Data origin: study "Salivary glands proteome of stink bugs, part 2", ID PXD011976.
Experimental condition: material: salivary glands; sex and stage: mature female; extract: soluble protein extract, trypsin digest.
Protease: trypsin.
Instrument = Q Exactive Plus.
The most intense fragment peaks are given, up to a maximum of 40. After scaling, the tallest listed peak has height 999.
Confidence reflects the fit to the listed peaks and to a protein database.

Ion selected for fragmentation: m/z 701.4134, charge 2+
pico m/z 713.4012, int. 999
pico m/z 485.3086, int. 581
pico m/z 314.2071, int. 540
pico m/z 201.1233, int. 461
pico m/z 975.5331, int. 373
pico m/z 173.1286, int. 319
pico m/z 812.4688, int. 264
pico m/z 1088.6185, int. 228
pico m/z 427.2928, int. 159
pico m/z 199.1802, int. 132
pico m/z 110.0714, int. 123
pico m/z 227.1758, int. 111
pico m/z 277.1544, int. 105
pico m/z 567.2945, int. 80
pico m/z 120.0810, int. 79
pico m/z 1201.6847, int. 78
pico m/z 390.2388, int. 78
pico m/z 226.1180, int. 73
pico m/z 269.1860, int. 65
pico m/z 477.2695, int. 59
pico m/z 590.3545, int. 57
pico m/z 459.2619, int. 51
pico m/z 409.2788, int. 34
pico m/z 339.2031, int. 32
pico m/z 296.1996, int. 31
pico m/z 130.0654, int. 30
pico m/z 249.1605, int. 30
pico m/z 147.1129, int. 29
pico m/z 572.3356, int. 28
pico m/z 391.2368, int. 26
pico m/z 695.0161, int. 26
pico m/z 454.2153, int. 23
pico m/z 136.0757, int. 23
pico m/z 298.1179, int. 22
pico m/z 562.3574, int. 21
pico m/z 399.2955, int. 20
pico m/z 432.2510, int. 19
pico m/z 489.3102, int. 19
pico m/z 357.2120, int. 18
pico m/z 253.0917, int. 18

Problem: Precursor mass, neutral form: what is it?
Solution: A neutral mass of 1400.812 Da follows from (m/z − 1.00728) × 2.

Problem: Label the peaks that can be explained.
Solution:
147.1129 y1
485.3086 y4
713.4012 y6
812.4688 y7
975.5331 y8
1088.6185 y9
201.1233 b2
314.2071 b3
427.2928 b4
590.3545 b5
296.1996 b3-H2O
409.2788 b4-H2O
173.1286 a2
399.2955 a4
562.3574 a5
199.1802 int. II-CO
226.1180 int. PQ
227.1758 int. II
249.1605 int. IY-CO
277.1544 int. IY
339.2031 int. PQL
390.2388 int. IIY
454.2153 int. PMPQ
489.3102 int. IIYV
567.2945 int. PMPQL
136.0757 imm(Y)

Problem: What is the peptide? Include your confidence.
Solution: SIIIYVPMPQLK - 99%

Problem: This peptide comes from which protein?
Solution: 40S ribosomal protein S7 (NEZAVI_LOCUS4022, A0A9P0H0Z7), residues 57 to 68 (shared; other genes: 1).